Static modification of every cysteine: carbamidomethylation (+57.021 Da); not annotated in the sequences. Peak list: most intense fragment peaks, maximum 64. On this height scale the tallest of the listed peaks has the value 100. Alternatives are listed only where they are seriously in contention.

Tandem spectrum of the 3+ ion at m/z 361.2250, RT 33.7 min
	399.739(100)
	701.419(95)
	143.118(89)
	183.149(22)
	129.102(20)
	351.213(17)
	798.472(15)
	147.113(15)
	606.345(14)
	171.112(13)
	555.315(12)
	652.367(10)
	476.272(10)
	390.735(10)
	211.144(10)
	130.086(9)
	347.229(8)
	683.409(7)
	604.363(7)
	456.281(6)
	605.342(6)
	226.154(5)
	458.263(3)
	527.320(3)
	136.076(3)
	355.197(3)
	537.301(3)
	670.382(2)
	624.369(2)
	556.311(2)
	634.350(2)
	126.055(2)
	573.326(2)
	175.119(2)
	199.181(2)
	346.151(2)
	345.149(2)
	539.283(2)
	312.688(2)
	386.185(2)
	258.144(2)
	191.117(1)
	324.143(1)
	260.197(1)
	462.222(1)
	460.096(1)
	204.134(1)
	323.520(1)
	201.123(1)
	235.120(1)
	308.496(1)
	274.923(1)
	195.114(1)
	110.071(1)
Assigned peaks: 147.113 [y1 +K], 260.197 [y2 +L], 347.229 [y3 +S], 476.272 [y4 +E], 604.363 [y5 +K], 701.419 [y6 +P], 351.213 [y6^2], 798.472 [y7 +P], 399.739 [y7^2], 456.281 [y8^2 +L], 171.112 [b2 +GI], 129.102 [y1-18], 130.086 [y1-17], 458.263 [y4-18], 683.409 [y6-18], 390.735 [y7-18^2], 143.118 [a2], 183.149 [LP-28 internal], 195.114 [PP internal], 201.123 [SL internal], 211.144 [LP internal], 226.154 [PK internal], 258.144 [KE internal], 355.197 [PKE internal], 539.283 [PPKES internal], 555.315 [PKESL internal], 652.367 [PPKESL internal]
Best candidate: GILPPKESLK
Assignment confidence: 99%
Modified residues: none
Theoretical neutral mass: 1080.6543 Da
Precursor mass error: -1.0 ppm
Share of listed intensity explained: 88%
Backbone bonds with an ion: 8 of 9
Taxon: Homo sapiens
Observed mass: 1080.653 Da
Residues whose order the peaks leave open: G1-I2

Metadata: The sample originates from Homo sapiens. Protease used: trypsin. MS/MS fragmentation: HCD.